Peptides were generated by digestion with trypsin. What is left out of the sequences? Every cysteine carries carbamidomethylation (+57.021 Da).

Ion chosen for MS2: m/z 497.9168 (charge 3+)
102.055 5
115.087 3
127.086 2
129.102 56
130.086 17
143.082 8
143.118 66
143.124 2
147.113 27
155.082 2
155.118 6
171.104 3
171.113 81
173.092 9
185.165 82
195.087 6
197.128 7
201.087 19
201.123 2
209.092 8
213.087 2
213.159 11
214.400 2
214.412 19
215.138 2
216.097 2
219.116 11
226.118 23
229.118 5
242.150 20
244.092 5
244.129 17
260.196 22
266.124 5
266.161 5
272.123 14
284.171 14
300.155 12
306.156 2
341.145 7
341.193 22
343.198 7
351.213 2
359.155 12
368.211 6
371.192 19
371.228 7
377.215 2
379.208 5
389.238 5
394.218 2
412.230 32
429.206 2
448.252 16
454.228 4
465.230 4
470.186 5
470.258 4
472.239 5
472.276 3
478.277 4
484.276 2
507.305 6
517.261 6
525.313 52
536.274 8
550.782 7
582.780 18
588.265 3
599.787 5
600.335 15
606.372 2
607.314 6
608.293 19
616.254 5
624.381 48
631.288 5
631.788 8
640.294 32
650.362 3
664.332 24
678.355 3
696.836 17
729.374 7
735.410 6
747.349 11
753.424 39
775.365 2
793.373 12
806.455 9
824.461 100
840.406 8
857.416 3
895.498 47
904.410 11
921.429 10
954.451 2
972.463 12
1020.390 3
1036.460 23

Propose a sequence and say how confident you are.
VIDKDQEGAM[Oxidation]ELK (99%)

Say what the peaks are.
- y1 +K, 147.11
- y2 +L, 260.20
- y3 +E, 389.24
- y4 +M[Oxidation], 536.27
- y5 +A, 607.31
- y6 +G, 664.33
- y7 +E, 793.37
- y8 +Q, 921.43
- y9 +D, 1036.46
- y10++ +K, 582.78
- y11++ +D, 640.29
- y12++ +I, 696.84
- b2 +VI, 213.16
- y1-H2O, 129.10
- y1-NH3, 130.09
- y3-H2O, 371.23
- y4-CH4SO, 472.28
- y6-CH4SO, 600.34
- y7-CH4SO, 729.37
- y7-H2O, 775.37
- y8-NH3, 904.41
- y9-CH4SO, 972.46
- y10-CH4SO++, 550.78
- y11-CH4SO++, 608.29
- y11-H2O++, 631.29
- a2, 185.17
- internal DKD, 359.16
- internal IDKD, 472.24
- immonium E, 102.06

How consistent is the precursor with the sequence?
Theoretical m/z = 497.9168, thus error = -0.1 ppm.

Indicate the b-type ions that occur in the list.
b2.